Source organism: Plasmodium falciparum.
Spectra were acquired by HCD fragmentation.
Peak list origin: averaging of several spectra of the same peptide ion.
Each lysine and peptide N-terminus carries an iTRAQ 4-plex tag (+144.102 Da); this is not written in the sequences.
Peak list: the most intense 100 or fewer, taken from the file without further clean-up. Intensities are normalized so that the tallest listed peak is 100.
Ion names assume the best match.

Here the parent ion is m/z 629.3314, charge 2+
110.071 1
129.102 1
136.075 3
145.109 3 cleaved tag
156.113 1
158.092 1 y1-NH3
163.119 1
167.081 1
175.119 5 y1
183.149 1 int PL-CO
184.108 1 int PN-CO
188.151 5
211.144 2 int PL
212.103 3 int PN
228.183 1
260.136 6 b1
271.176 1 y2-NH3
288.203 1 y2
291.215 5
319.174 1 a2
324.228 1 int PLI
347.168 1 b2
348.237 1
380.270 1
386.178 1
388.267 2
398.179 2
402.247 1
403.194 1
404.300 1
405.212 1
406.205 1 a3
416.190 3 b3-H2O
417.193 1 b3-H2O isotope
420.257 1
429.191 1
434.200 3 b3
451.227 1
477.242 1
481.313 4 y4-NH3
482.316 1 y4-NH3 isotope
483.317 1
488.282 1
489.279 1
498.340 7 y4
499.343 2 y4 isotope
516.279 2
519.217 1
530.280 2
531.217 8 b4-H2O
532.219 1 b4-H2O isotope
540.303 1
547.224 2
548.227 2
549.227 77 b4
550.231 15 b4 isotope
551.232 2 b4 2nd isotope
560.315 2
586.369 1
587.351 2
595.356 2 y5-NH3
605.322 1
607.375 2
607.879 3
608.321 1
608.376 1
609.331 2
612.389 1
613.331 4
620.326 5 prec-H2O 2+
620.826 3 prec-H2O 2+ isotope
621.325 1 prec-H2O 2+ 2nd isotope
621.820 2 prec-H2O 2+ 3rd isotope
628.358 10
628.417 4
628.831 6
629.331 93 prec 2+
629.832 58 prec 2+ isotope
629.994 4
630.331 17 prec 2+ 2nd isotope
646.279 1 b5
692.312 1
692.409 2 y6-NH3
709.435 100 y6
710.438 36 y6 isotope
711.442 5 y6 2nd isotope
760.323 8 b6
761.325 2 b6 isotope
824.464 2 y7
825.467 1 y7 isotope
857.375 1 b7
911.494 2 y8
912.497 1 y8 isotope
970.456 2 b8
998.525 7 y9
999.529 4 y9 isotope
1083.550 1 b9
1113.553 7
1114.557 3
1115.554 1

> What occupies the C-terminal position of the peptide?
R = arginine.

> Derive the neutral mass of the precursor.
Taking the proton mass 1.00728 off the m/z and then multiplying by 2 gives 1256.648 Da.

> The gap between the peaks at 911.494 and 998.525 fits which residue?
Taking the difference yields 87.031, in agreement with serine (S), residue mass 87.032.

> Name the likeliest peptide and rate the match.
DSSDPNPLIR (confident)

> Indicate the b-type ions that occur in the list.
b1, b2, b3, b4, b5, b6, b7, b8 and b9.